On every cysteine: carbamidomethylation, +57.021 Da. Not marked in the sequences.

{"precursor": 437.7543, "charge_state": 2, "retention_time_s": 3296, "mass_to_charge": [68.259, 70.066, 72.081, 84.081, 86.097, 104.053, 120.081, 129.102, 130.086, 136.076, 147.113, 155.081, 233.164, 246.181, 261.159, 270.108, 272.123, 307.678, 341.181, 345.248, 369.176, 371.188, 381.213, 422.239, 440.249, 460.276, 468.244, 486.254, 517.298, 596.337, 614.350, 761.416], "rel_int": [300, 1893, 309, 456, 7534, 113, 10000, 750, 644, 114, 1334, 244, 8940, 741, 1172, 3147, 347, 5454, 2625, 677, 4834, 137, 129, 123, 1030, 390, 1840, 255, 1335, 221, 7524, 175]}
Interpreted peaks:
120.081  imm F
233.164  a2
86.097  imm L/I
614.350  y6
307.678  y6²⁺
369.176  int. PGDV
270.108  int. PGD
70.066  imm P
468.244  int. PGDVV
517.298  y5
147.113  y1
261.159  b2
129.102  y1-H2O
246.181  y2
345.248  y3
130.086  y1-NH3
84.081  imm K-NH3
460.276  y4
272.123  int. GDV
72.081  imm V
155.081  int. PG
596.337  y6-H2O
761.416  y7
381.213  y7²⁺
Ranked matches:
1. LFPGDVVK (prob. 99%)
Mods: none; Error: -2.2 ppm; Share of listed intensity explained: 93%; Observed mass: 873.494 Da; Order taken from the database: none

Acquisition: organism=Segatella baroniae B14. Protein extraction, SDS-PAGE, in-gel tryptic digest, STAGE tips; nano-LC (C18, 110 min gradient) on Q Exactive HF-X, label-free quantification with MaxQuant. The sample: strain: B14; material: cells; medium: M2-B. The protease here was trypsin. Fragment ions were generated by HCD.